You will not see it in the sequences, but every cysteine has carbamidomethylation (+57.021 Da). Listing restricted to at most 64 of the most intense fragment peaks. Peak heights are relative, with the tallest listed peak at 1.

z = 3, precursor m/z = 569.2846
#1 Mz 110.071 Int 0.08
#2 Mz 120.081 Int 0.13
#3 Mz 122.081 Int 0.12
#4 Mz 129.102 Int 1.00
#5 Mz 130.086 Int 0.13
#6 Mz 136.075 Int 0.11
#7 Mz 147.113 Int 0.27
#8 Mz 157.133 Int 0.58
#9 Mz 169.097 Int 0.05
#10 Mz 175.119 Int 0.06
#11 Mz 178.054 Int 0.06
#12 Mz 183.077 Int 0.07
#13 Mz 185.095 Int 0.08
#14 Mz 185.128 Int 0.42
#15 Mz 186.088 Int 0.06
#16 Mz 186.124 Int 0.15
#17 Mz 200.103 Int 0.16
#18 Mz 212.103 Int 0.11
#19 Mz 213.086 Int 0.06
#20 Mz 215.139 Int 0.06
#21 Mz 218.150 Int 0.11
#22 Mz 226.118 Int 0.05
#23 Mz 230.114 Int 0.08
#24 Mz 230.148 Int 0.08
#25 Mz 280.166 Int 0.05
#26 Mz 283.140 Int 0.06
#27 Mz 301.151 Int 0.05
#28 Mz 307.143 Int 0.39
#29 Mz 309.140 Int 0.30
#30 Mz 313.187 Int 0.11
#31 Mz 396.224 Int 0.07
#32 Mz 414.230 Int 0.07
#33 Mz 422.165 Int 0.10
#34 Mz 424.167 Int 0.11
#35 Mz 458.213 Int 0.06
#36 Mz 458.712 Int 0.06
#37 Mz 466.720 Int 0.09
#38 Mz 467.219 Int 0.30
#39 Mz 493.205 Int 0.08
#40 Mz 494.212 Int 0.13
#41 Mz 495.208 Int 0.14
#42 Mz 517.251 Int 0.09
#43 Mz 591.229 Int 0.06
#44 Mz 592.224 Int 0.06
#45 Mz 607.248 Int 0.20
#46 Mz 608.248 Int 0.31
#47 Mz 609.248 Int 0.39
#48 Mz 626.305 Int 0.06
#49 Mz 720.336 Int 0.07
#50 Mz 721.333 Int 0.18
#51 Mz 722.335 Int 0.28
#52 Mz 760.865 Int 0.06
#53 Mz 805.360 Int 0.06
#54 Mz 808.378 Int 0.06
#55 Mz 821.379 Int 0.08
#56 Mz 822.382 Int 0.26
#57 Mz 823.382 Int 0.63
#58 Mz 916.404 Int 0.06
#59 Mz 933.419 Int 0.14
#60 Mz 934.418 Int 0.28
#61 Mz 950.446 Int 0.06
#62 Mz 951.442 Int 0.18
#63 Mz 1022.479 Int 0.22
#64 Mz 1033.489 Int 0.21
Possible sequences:
1) GKEETKPQEAGDAFAK	0.90
Formula: C73H116N20O27
Calculated mass: 1704.8319 Da
Precursor mass error: +0.1 ppm
Explained intensity: 22%
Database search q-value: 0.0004
Observed mass: 1704.832 Da
Residues the ladder does not order: G1-K2, E3-K6, P7-Q8, E9-F14
Peak labels:
| m/z | ion |
|---|---|
| 120.081 | imm F |
| 129.102 | y1-H2O |
| 130.086 | y1-NH3 |
| 147.113 | y1 |
| 169.097 | b2-NH3 |
| 186.124 | b2 |
| 218.150 | y2 |
| 517.251 | y10++ |
| 760.865 | y14++ |
| 808.378 | y8 |
| 1033.489 | y10 |

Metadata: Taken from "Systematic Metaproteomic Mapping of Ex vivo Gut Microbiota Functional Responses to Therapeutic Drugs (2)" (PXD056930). The sample: organism: human gut metagenome; material: feces (ex vivo cultured gut microbiota). The digestion used trypsin. The peptide ions were fragmented by HCD; the mass spectrometer was Orbitrap Exploris 480.